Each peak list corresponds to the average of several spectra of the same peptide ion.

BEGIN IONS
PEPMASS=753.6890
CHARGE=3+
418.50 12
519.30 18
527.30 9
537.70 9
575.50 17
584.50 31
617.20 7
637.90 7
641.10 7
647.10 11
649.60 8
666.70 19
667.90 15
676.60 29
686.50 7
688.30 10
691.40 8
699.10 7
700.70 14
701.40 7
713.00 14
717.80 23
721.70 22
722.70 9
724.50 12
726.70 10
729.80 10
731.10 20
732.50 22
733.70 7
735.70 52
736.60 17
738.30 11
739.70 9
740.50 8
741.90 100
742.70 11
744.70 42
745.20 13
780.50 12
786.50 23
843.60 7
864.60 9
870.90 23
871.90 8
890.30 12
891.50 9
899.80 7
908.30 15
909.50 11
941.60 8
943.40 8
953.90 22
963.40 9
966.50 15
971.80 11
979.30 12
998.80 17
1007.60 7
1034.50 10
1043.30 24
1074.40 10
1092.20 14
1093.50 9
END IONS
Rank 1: ESIQETGYAINSGENFTTAAR
Confidence: firm, 99%
Mods: none
Molecular formula: C95H147N27O37
Calculated monoisotopic mass: 2258.0451 Da
Bond coverage: 11 of 20
Residues whose order the peaks leave open: E1-T6, G13-E14, N15-F16, A20-R21
Assigned peaks:
519.30	y5
780.50	y7
966.50	y9
527.30	y10 2+
584.50	y11 2+
641.10	y12 2+
676.60	y13 2+
786.50	y15 2+
688.30	b6
745.20	b7
908.30	b8
979.30	b9
870.90	b16 2+
971.80	b18 2+
1007.60	b19 2+
890.30	b8-H2O

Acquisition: Taxonomy: Schizosaccharomyces pombe. Fragmented using CID. Fragment masses are of low resolution, good to about 0.5 m/z.